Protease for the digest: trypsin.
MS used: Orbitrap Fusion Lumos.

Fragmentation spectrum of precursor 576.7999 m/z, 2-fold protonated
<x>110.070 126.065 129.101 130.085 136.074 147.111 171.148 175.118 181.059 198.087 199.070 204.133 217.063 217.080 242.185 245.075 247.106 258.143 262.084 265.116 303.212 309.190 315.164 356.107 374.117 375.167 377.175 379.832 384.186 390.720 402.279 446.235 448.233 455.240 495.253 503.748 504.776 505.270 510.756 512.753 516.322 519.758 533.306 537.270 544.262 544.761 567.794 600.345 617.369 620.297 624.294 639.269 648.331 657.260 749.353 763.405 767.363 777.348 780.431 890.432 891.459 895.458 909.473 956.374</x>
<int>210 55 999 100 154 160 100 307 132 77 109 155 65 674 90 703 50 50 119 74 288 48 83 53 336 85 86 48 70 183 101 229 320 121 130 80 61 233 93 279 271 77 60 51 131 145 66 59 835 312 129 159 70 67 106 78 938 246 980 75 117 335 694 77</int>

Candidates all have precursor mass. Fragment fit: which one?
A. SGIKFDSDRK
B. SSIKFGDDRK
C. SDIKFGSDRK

A, that is, SGIKFDSDRK. Matched b and y ions per candidate: 13 for A, 3 for B and 5 for C.

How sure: firm, 99%
Interpreted peaks: {"y1": 147.111, "y2": 303.212, "y4": 505.270, "y5": 620.297, "y6": 767.363, "y6²⁺": 384.186, "y7": 895.458, "y7²⁺": 448.233, "y8²⁺": 504.776, "b3": 258.143, "b5": 533.306, "b6": 648.331, "b9²⁺": 503.748, "y1-H2O": 129.101, "y1-NH3": 130.085, "y6-H2O": 749.353, "precursor-H2O²⁺": 567.794}